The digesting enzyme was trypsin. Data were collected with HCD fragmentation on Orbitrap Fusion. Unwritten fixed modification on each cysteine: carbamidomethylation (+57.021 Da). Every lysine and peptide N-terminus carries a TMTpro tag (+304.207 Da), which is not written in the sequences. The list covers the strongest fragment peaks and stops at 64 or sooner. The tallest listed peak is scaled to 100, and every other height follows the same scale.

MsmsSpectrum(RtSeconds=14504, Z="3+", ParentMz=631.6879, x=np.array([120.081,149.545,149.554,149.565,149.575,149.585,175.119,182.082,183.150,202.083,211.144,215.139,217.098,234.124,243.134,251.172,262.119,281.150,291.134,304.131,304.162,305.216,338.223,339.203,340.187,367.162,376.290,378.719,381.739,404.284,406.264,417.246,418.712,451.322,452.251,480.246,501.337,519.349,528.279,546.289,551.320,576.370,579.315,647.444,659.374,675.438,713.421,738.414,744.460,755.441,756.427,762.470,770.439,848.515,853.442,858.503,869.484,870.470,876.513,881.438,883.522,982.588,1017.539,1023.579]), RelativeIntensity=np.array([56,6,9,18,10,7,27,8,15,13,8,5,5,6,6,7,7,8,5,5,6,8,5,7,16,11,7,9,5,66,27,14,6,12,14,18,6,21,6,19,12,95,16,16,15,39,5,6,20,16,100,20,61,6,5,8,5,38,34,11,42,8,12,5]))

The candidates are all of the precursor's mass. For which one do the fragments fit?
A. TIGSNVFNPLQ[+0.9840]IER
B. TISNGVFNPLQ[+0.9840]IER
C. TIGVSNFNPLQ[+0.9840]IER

Candidate C. b and y ions that find a matching peak: 14 for A, 13 for B and 16 for C.

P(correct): 99%
Fragment assignments:
- y1, 175.119
- y2, 304.162
- y3, 417.246
- y4, 546.289
- y5, 659.374
- y6, 756.427
- y6++, 378.719
- y7, 870.470
- y8, 1017.539
- b1, 406.264
- b2, 519.349
- b3, 576.370
- b4, 675.438
- b5, 762.470
- b6, 876.513
- b7, 1023.579
- y4-H2O, 528.279
- y6-H2O, 738.414
- y7-NH3, 853.442
- b2-H2O, 501.337
- b5-H2O, 744.460
- b6-H2O, 858.503
- a4, 647.444
- a6, 848.515
- internal-PL-CO, 183.150
- internal-SN, 202.083
- internal-PL, 211.144
- internal-LQ[+0.9840]-CO, 215.139
- internal-NF-CO, 234.124
- internal-LQ[+0.9840], 243.134
- internal-NF, 262.119
- internal-PLQ[+0.9840], 340.187
- imm F, 120.081
- tag ion, 305.216